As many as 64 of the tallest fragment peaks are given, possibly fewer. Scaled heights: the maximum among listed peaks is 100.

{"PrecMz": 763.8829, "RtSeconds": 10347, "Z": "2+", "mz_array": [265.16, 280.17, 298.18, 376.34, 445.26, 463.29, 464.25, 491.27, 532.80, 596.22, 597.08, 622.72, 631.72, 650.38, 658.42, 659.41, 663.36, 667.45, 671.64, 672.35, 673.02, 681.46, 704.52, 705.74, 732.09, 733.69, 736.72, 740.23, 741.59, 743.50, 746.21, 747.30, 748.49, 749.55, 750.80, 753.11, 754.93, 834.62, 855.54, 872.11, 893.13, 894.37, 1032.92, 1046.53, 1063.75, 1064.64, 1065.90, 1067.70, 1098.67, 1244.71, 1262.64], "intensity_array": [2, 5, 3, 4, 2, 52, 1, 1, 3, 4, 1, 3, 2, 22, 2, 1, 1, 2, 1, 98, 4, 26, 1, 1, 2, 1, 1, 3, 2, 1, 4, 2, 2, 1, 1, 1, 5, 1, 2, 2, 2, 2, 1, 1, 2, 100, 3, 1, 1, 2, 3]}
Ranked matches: {"[TMT6plex]-GEC[Carbamidomethyl]EDMLSK[TMT6plex]": "moderate"}
Measured neutral mass: 1525.751 Da
Matched peaks: 376.34 [y1]; 463.29 [y2]; 464.25 [y2+i]; 754.93 [parent-H2O^2]; 1064.64 [b7]

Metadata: The sample material stems from Homo sapiens. Recorded for this sample: run type: fraction series; strain: Jurkat; material: cells; health: T-cell acute lymphoblastic leukemia cell line; time: 4 hours; tmt channels: vehicle (DMSO) x3, ALV1 1 µM, ALV2 1 µM; fraction: 12. Digestion protease: trypsin. Instrument used: Orbitrap Fusion Lumos. Fragmentation used: CID. Fragment m/z values are accurate only to about 0.5.